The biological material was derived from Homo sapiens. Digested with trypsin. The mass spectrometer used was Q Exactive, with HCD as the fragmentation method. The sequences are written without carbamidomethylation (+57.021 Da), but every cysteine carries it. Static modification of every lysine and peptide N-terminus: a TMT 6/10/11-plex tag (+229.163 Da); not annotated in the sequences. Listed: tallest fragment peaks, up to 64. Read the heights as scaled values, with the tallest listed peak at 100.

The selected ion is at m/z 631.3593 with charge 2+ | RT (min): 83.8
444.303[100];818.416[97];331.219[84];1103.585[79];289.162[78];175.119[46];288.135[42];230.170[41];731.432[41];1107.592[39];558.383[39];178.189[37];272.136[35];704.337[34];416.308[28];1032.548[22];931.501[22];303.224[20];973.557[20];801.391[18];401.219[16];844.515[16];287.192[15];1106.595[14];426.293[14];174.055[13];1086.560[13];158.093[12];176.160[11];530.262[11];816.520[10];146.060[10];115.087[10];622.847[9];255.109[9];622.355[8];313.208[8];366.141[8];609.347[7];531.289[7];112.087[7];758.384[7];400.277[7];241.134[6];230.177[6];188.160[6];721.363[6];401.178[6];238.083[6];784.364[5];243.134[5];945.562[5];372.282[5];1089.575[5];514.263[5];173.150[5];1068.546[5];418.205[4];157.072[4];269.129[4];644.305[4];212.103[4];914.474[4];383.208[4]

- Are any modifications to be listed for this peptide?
  Yes. Modification entry: oxidation to kynurenine on W4.

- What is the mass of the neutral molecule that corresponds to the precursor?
  Subtract 1.00728 from the m/z and multiply the result by 2: 1260.704 Da.

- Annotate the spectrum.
  - y1, 175.119
- y2, 289.162
- y3, 418.205
- y4, 531.289
- y5, 721.363
- y6, 818.416
- y7, 931.501
- b1, 331.219
- b2, 444.303
- b4, 731.432
- b5, 844.515
- b6, 973.557
- y1-NH3, 158.093
- y2-NH3, 272.136
- y3-NH3, 401.178
- y4-NH3, 514.263
- y5-NH3, 704.337
- y6-NH3, 801.391
- y7-NH3, 914.474
- b2-H2O, 426.293
- a1, 303.224
- a2, 416.308
- a5, 816.520
- a6, 945.562
- parent-H2O^2, 622.355
- parent-NH3^2, 622.847
- LE internal, 243.134
- PW[Trp->Kynurenin] internal, 288.135
- IPW[Trp->Kynurenin] internal, 401.219
- PW[Trp->Kynurenin]LE internal, 530.262
- PW[Trp->Kynurenin]LEN internal, 644.305
- immonium R-NH3, 112.087
- tag ion, 230.170

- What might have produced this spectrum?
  {"TIPW[Trp->Kynurenin]LENR": 0.90}

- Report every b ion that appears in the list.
  b1, b2, b4, b5 and b6.